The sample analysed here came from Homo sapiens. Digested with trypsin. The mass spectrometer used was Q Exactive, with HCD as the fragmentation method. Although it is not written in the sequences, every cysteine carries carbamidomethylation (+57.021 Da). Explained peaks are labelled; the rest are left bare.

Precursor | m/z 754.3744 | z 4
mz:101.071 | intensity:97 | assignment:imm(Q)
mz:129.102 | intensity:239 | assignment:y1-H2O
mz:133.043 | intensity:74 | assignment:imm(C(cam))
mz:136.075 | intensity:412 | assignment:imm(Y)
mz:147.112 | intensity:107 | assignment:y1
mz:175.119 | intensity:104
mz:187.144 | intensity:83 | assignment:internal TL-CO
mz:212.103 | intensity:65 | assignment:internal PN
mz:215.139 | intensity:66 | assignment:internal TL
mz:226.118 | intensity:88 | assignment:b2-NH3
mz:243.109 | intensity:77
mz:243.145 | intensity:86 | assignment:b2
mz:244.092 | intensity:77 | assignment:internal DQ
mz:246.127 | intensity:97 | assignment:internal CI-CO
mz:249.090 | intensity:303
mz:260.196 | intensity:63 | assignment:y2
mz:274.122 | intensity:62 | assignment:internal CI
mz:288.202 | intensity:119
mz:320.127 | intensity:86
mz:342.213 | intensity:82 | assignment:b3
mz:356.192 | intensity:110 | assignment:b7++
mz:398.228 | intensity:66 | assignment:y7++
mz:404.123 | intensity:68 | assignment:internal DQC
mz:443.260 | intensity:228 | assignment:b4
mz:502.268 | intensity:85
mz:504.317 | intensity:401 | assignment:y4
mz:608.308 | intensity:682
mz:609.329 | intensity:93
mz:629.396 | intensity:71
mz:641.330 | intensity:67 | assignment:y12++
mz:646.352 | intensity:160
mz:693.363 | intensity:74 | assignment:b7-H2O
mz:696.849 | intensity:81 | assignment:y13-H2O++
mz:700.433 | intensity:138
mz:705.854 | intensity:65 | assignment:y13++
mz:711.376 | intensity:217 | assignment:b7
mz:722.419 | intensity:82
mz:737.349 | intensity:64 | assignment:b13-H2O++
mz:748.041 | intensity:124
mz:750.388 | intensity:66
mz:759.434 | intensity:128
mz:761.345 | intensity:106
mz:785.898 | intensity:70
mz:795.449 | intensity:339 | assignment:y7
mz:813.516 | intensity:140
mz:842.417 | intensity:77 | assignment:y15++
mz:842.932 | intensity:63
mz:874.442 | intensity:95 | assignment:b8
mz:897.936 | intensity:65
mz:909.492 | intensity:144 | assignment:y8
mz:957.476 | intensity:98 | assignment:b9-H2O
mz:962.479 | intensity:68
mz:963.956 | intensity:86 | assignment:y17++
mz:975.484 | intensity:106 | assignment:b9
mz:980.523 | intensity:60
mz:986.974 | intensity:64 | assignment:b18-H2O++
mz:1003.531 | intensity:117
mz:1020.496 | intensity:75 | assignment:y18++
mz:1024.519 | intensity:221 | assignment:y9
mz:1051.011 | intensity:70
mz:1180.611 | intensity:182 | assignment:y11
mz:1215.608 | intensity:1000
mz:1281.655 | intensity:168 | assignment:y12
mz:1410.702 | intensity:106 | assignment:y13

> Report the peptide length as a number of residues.
Residues: 27.

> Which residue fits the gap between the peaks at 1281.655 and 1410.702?
Observed 129.047, residue mass 129.043, matched to glutamine (Q) with deamidation.

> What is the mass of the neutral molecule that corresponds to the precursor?
With 1.00728 as the proton mass, (m/z − 1.00728) × 4 = 3013.468 Da.

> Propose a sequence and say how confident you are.
NKVTPNGYTLDQCIQ(deam)TGVDNPGHPFIK
Conf.: 98%
Also possible: none close